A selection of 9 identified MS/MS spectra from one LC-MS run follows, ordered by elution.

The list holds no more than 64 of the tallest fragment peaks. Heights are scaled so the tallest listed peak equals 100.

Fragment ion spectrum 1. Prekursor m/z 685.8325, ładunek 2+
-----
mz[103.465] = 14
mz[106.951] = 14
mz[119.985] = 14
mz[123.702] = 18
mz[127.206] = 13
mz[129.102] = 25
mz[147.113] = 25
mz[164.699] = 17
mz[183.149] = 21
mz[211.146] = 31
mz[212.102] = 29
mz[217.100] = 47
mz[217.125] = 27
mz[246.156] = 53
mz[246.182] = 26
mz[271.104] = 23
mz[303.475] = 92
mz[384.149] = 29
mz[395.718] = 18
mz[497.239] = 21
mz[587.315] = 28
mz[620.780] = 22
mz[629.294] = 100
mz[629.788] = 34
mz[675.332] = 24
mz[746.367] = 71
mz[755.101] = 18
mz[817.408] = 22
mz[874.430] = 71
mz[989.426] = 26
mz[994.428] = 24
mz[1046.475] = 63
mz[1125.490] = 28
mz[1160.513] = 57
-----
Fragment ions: 147.113 is y1 | 246.182 is y2 | 675.332 is y6 | 746.367 is y7 | 817.408 is y8 | 874.430 is y9 | 1046.475 is y11 | 1160.513 is y12 | 629.294 is y13++ | 211.146 is b2 | 497.239 is b5 | 1125.490 is b12 | 129.102 is y1-H2O | 620.780 is y13-NH3++ | 183.149 is a2 | 212.102 is internal PN
Suggested sequence: LPNGDGAAANDEVK, probability 99%
Precursor mass error: +2.2 ppm
Bonds covered: 9 of 13

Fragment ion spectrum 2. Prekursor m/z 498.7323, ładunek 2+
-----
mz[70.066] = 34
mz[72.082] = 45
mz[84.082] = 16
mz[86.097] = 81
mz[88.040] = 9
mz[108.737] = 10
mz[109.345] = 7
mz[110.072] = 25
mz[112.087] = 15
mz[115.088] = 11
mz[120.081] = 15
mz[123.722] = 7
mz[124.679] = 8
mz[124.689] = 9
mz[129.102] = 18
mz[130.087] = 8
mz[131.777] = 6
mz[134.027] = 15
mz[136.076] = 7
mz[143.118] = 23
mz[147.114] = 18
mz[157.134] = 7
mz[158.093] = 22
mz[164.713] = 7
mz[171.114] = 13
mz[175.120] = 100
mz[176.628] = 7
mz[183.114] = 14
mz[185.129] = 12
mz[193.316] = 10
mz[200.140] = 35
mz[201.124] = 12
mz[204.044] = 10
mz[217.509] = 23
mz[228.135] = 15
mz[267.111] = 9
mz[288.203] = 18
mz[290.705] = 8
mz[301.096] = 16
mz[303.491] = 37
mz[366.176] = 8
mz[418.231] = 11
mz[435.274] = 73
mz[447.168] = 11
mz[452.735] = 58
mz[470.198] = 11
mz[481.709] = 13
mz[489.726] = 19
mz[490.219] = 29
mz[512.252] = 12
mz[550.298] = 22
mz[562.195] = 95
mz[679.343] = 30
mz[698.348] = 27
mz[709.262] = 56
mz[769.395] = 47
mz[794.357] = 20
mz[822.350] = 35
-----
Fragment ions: 175.120 is y1 | 288.203 is y2 | 435.274 is y3 | 550.298 is y4 | 679.343 is y5 | 418.231 is y6++ | 447.168 is b3 | 562.195 is b4 | 709.262 is b5 | 822.350 is b6 | 158.093 is y1-NH3 | 301.096 is b2-NH3 | 134.027 is a1 | 794.357 is a6 | 489.726 is precursor-H2O++ | 490.219 is precursor-NH3++ | 86.097 is imm L/I | 88.040 is imm D | 112.087 is imm R-NH3 | 120.081 is imm F
Suggested sequence: C[+58.0055]REDFLR, probability 90%

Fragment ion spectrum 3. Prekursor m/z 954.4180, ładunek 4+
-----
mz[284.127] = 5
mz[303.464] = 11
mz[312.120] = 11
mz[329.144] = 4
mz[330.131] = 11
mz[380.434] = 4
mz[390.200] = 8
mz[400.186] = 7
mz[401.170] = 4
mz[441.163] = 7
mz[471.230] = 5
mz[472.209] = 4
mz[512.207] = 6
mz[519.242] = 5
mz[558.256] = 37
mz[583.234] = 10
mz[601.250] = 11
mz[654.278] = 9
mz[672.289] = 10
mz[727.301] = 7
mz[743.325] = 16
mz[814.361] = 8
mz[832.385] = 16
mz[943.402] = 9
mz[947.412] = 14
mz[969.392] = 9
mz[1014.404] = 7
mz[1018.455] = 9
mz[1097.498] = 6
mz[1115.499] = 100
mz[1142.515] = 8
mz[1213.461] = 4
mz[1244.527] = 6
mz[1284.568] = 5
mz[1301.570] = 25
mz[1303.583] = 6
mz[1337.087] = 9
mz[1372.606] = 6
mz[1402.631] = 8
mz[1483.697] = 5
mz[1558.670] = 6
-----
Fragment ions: 390.200 is y4 | 519.242 is y5 | 832.385 is y8 | 947.412 is y9 | 1018.455 is y10 | 1115.499 is y11 | 558.256 is y11++ | 1301.570 is y13 | 1402.631 is y14 | 1337.087 is y26++ | 1372.606 is y27++ | 330.131 is b3 | 601.250 is b6 | 672.289 is b7 | 743.325 is b8 | 814.361 is b9 | 943.402 is b10 | 1142.515 is b12 | 1558.670 is b16 | 1097.498 is y11-H2O | 312.120 is b3-H2O | 441.163 is b4-H2O | 512.207 is b5-H2O | 583.234 is b6-H2O | 654.278 is b7-H2O | 284.127 is internal GEP | 400.186 is internal AAEQ | 401.170 is internal AEEA
Suggested sequence: EAEEAAAAAEQAASEEKPGDQTNNTGEPADGQQEGADK, probability 90%
Precursor mass error: +2.8 ppm
Bonds covered: 17 of 37

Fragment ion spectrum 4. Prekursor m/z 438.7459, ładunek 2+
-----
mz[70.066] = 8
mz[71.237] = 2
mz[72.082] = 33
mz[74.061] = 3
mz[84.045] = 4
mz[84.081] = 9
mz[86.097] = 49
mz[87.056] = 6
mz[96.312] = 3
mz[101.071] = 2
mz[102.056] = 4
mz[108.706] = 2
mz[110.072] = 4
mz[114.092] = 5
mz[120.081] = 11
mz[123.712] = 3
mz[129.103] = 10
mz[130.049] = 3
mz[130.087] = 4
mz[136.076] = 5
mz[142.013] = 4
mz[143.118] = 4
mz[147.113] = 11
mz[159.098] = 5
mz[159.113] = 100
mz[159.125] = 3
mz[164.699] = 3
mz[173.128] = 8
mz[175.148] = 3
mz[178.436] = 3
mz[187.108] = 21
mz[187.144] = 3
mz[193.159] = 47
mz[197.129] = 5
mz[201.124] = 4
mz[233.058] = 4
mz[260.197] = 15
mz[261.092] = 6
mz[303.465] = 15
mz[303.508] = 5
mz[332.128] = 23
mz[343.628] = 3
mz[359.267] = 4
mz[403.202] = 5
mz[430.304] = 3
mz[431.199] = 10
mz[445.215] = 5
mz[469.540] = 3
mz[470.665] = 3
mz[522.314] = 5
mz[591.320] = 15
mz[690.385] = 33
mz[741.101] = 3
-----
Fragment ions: 147.113 is y1 | 260.197 is y2 | 359.267 is y3 | 430.304 is y4 | 591.320 is y5 | 690.385 is y6 | 187.108 is b2 | 129.103 is y1-H2O | 130.087 is y1-NH3 | 159.113 is a2 | 233.058 is internal C[+58.0055]A | 261.092 is internal VC[+58.0055] | 332.128 is internal VC[+58.0055]A | 431.199 is internal VVC[+58.0055]A | 445.215 is internal C[+58.0055]AVL | 72.082 is imm V | 84.081 is imm K-NH3 | 86.097 is imm L/I
Suggested sequence: SVVC[+58.0055]AVLK, probability 90%

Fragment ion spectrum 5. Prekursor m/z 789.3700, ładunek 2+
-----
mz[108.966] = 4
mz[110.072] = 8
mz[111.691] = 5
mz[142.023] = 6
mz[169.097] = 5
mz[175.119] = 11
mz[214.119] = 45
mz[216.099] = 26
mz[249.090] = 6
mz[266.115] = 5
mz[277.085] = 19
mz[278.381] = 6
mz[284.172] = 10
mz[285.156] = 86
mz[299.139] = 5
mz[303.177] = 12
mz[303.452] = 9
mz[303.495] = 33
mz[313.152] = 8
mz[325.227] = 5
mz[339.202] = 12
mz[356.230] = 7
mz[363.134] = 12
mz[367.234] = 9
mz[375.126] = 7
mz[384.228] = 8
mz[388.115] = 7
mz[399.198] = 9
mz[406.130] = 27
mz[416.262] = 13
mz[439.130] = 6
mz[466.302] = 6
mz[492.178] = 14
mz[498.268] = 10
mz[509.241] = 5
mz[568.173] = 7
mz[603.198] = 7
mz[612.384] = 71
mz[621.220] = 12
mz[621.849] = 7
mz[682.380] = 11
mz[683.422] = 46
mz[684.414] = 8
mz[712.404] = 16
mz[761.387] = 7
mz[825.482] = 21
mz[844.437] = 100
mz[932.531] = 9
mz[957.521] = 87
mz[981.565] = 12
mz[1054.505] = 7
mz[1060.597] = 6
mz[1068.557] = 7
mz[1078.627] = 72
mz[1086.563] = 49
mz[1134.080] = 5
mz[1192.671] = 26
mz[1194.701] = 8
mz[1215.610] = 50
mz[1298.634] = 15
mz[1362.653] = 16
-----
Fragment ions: 175.119 is y1 | 303.177 is y2 | 416.262 is y3 | 612.384 is y5 | 683.422 is y6 | 844.437 is y7 | 957.521 is y8 | 1086.563 is y9 | 1215.610 is y10 | 1362.653 is y11 | 216.099 is b2 | 363.134 is b3 | 492.178 is b4 | 621.220 is b5 | 1068.557 is y9-H2O | 169.097 is internal AP | 249.090 is internal M[+15.9949]E-CO | 277.085 is internal M[+15.9949]E | 406.130 is internal M[+15.9949]EE
Suggested sequence: SQM[+15.9949]EELC[+58.0055]APVLQR, probability 90%
Likely interfering peptide: VNAVNPGVIVTDIHK/2 at m/z 788.45, with 214.119 is b2 | 284.172 is y2 | 285.156 is b3 | 384.228 is b4 | 498.268 is b5 | 712.404 is y6 | 825.482 is y7 | 1078.627 is y10 | 1192.671 is y11

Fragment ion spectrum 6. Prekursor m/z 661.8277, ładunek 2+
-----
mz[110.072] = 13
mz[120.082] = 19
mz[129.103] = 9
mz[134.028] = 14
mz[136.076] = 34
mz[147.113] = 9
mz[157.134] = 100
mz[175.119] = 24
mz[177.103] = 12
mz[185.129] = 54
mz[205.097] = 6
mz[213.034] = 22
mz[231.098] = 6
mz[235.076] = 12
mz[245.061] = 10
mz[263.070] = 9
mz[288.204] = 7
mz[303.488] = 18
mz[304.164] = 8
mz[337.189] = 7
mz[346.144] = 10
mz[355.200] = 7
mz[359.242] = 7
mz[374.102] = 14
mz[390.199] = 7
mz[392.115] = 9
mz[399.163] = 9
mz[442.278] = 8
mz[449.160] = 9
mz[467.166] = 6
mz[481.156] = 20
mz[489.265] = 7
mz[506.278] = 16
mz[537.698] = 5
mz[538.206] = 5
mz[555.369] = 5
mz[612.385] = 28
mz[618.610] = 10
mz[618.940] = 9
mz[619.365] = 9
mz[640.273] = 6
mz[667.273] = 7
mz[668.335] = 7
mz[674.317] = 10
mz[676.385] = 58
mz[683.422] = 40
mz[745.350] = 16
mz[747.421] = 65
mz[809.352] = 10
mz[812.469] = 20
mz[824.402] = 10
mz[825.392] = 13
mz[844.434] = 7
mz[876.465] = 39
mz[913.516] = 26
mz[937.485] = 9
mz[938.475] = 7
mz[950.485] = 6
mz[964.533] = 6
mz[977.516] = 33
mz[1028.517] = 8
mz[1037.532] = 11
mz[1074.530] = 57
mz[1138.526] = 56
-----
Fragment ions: 175.119 is y1 | 288.204 is y2 | 359.242 is y3 | 506.278 is y4 | 619.365 is y5 | 676.385 is y6 | 747.421 is y7 | 876.465 is y8 | 977.516 is y9 | 489.265 is y9++ | 1138.526 is y10 | 185.129 is b2 | 346.144 is b3 | 442.278 is y4-CH4SO | 612.385 is y6-CH4SO | 683.422 is y7-CH4SO | 812.469 is y8-CH4SO | 913.516 is y9-CH4SO | 1074.530 is y10-CH4SO | 157.134 is a2 | 231.098 is internal TE | 235.076 is internal C[+58.0055]T-CO | 245.061 is internal C[+58.0055]T-H2O | 263.070 is internal C[+58.0055]T | 374.102 is internal C[+58.0055]TE-H2O | 392.115 is internal C[+58.0055]TE
Suggested sequence: AIC[+58.0055]TEAGLM[+15.9949]ALR, probability 90%

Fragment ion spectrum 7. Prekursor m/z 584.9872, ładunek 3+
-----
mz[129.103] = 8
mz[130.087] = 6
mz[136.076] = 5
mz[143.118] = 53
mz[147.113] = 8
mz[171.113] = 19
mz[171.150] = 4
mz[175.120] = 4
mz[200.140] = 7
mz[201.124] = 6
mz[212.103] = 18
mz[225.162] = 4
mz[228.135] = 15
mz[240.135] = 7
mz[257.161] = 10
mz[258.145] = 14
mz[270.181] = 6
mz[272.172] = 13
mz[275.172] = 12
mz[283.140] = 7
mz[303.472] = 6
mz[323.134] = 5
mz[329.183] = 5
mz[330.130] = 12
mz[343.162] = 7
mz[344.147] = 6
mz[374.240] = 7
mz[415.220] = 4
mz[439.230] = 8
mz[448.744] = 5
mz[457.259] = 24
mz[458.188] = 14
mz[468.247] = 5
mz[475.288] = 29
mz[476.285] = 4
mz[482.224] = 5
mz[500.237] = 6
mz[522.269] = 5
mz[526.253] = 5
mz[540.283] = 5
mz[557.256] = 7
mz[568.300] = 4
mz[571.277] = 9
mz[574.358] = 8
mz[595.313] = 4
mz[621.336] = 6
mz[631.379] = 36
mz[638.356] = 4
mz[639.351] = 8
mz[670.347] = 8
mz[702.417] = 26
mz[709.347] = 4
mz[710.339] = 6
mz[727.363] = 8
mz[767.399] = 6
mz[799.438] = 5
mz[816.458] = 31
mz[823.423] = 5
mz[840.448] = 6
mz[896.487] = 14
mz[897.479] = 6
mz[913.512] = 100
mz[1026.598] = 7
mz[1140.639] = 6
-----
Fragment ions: 147.113 is y1 | 275.172 is y2 | 374.240 is y3 | 475.288 is y4 | 574.358 is y5 | 631.379 is y6 | 702.417 is y7 | 816.458 is y8 | 913.512 is y9 | 457.259 is y9++ | 1026.598 is y10 | 1140.639 is y11 | 171.113 is b2 | 270.181 is b3 | 500.237 is b5 | 727.363 is b7 | 840.448 is b8 | 129.103 is y1-H2O | 130.087 is y1-NH3 | 257.161 is y2-H2O | 258.145 is y2-NH3 | 799.438 is y8-NH3 | 896.487 is y9-NH3 | 448.744 is y9-NH3++ | 482.224 is b5-H2O | 595.313 is b6-H2O | 709.347 is b7-H2O | 710.339 is b7-NH3 | 823.423 is b8-NH3 | 143.118 is a2 | 200.140 is internal LN-CO | 201.124 is internal VT | 212.103 is internal PN | 228.135 is internal LN | 283.140 is internal PNA | 329.183 is internal TVQ | 330.130 is internal VDD | 343.162 is internal DLN | 344.147 is internal DDL | 439.230 is internal NLPN | 458.188 is internal DDLN
Suggested sequence: GLVDDLNLPNAGVTVQK, probability 99%
Precursor mass error: -1.1 ppm
Bonds covered: 14 of 16

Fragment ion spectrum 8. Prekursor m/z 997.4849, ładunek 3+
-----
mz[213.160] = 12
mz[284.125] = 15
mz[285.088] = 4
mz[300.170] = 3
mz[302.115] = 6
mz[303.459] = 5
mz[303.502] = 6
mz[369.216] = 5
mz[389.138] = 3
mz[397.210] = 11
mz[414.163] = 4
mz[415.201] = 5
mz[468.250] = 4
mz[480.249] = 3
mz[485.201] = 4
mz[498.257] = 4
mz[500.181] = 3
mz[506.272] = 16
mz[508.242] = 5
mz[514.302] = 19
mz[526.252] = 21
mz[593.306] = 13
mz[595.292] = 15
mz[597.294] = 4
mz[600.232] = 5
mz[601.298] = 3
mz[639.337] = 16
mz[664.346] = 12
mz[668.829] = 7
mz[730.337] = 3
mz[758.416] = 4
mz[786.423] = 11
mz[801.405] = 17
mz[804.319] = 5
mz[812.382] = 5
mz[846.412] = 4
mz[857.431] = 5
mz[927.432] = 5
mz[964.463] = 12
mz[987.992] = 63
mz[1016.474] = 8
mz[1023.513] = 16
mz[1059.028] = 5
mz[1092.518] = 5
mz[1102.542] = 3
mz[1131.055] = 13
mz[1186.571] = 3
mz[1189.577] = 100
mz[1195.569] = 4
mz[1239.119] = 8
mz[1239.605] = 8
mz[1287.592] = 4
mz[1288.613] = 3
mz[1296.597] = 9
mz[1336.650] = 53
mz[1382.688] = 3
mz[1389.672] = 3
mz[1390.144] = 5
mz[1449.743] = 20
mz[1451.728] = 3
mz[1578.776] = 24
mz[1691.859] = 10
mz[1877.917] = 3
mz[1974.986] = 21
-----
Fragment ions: 506.272 is y4 | 593.306 is y5 | 664.346 is y6 | 801.405 is y7 | 964.463 is y8 | 1092.518 is y9 | 1189.577 is y10 | 595.292 is y10++ | 1336.650 is y11 | 668.829 is y11++ | 1449.743 is y12 | 1578.776 is y13 | 1691.859 is y14 | 1877.917 is y16 | 1974.986 is y17 | 987.992 is y17++ | 1023.513 is y18++ | 1059.028 is y19++ | 1102.542 is y20++ | 1131.055 is y21++ | 1195.569 is y22++ | 1296.597 is y24++ | 213.160 is b2 | 601.298 is b5 | 730.337 is b6 | 1016.474 is b10 | 1186.571 is y22-H2O++ | 1287.592 is y24-H2O++ | 927.432 is b9-H2O | 284.125 is internal PGE | 300.170 is internal LW | 302.115 is internal WD | 397.210 is internal PGEI | 415.201 is internal LWD | 526.252 is internal PGEIE | 639.337 is internal PGEIEI
Suggested sequence: VLWDSEGSAAPGEIEIFPQYHASPFSR, probability 99%
Precursor mass error: +2.8 ppm
Bonds covered: 20 of 26

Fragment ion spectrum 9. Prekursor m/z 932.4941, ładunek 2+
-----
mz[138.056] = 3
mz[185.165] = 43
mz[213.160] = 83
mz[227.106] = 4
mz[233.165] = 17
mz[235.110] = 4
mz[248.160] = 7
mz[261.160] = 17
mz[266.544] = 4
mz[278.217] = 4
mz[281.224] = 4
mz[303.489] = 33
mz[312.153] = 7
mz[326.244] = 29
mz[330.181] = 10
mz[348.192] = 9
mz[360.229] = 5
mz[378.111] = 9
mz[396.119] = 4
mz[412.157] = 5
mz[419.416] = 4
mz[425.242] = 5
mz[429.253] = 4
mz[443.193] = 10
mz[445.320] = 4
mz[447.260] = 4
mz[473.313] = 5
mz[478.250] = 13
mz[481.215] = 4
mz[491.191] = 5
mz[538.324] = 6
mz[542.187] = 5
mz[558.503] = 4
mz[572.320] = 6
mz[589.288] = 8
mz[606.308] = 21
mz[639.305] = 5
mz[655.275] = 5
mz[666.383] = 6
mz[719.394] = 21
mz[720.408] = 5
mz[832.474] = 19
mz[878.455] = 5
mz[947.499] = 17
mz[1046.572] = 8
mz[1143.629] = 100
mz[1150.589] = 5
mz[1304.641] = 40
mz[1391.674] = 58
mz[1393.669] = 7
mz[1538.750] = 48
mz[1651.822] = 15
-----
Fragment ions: 248.160 is y2 | 478.250 is y4 | 606.308 is y5 | 719.394 is y6 | 832.474 is y7 | 947.499 is y8 | 1046.572 is y9 | 1143.629 is y10 | 572.320 is y10++ | 1304.641 is y11 | 1391.674 is y12 | 1538.750 is y13 | 1651.822 is y14 | 213.160 is b2 | 326.244 is b3 | 473.313 is b4 | 589.288 is y5-NH3 | 185.165 is a2 | 445.320 is a4 | 233.165 is internal IF-CO | 235.110 is internal FS | 261.160 is internal IF | 312.153 is internal PVD | 330.181 is internal IFS-H2O | 348.192 is internal IFS | 360.229 is internal VIF | 378.111 is internal FSC[+58.0055]-H2O | 396.119 is internal FSC[+58.0055] | 425.242 is internal PVDI | 447.260 is internal VIFS | 538.324 is internal PVDII | 666.383 is internal PVDIIQ
Suggested sequence: IVIFSC[+58.0055]PVDIIQTETK, probability 90%

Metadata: The sample is from Drosophila melanogaster. Cells were separated with a subcellular protein fractionation kit with an adapted MNase step, then digested by iST with SP3. Peptides were run on nanoLC C18 with a 50-min gradient and DDA on a Q Exactive HF or Orbitrap Exploris 480. Recorded for this sample: material: cultured cells; medium: Schneider's Drosophila medium; time: 48 h. Digest: trypsin. Mass spectrometer: Q Exactive HF. Fragmentation method: HCD.